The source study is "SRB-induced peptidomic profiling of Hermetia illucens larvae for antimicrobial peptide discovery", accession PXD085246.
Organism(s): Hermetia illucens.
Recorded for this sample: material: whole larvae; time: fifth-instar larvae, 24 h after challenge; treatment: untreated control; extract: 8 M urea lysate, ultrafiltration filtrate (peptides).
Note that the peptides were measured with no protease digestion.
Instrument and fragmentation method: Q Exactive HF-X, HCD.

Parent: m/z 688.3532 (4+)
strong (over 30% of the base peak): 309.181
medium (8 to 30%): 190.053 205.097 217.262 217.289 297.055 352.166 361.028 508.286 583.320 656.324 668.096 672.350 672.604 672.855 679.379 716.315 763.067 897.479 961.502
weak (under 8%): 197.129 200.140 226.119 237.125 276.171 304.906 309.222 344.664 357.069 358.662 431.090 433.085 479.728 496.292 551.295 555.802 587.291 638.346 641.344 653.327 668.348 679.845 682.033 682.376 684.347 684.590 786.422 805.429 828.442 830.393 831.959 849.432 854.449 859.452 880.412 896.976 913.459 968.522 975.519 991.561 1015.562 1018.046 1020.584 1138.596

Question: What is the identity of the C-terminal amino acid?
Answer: Tryptophan, i.e. W.

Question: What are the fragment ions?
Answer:
  205.097 y1
  352.166 y2
  551.295 y4
  679.379 y5
  991.561 y8
  496.292 y8++
  668.348 y11++
  896.976 y15++
  961.502 y16++
  641.344 y16+++
  1018.046 y17++
  805.429 y20+++
  854.449 y21+++
  190.053 b1
  716.315 b5
  358.662 b5++
  479.728 b7++
  880.412 b14++
  587.291 b14+++
  849.432 b21+++
  672.350 parent-CH4SO++++
  672.604 parent-CH4SO++++ M+1
  672.855 parent-CH4SO++++ M+2
  897.479 y15++ M+1

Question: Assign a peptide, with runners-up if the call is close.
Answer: (+42.01)-M(+15.99)FKNHLEMIGRNETPSKKAKFW (confidence 99%)